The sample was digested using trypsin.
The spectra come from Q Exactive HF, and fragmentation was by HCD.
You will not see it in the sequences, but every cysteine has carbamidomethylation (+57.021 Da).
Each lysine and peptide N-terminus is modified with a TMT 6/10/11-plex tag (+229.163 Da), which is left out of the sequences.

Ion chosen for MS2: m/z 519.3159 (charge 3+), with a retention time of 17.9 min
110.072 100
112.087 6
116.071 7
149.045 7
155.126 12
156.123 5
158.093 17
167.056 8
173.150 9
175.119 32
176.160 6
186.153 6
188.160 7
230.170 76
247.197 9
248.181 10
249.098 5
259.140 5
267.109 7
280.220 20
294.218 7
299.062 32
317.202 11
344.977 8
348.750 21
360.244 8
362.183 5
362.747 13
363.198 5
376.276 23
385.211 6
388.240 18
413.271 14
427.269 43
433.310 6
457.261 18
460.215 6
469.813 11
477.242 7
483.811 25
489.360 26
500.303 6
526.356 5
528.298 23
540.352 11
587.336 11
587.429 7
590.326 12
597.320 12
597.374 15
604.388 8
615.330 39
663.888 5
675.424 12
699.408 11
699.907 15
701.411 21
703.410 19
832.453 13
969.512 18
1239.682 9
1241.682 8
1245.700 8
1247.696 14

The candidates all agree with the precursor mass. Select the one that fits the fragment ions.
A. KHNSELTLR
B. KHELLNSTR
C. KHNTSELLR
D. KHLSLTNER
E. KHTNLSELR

Candidate B. Ion types: b and y; matched: 6 for A, 14 for B, 6 for C, 6 for D and 7 for E.

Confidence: 99%
Annotation:
110.07: imm H
230.17: intact tag
427.27: b3 2+
175.12: y1
483.81: b4 2+
703.41: y6
969.51: y8
158.09: y1-NH3
597.37: b6 2+
362.75: b2 2+
832.45: y7
590.33: y5
540.35: b5 2+
294.22: b1 2+
587.43: b1
477.24: y4
460.22: y4-NH3
112.09: imm R-NH3
363.20: y3
259.14: y2-NH3